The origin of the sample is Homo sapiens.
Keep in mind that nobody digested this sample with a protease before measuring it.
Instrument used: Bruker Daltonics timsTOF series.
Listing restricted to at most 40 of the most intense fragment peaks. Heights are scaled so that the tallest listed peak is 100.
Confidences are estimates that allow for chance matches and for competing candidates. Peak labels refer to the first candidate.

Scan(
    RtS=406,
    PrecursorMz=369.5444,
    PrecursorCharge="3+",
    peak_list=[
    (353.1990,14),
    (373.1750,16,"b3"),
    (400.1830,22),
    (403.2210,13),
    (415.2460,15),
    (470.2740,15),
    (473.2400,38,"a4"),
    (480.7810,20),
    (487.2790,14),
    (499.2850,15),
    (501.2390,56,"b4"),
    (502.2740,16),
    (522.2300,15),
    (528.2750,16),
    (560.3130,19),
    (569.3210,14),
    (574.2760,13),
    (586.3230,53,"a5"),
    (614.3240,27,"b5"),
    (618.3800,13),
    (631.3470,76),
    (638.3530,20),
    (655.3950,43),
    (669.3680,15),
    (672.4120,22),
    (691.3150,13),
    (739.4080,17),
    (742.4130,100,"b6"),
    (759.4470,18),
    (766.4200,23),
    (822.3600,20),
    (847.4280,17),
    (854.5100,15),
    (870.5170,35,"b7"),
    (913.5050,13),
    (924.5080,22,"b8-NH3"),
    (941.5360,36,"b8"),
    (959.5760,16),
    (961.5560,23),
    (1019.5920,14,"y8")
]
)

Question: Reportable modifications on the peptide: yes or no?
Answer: No.

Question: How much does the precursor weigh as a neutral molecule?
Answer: The expression (m/z − 1.00728) × 3 evaluates to 1105.611 Da.

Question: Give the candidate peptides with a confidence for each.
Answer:
* SERQIKKAF 99%

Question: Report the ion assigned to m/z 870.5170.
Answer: m/z: 870.5170 | Ion: b7 | Description: the first 7 residues (SERQIKK), charge 1+

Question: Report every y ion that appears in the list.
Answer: y8.

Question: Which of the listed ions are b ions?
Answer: b3, b4, b5, b6, b7 and b8.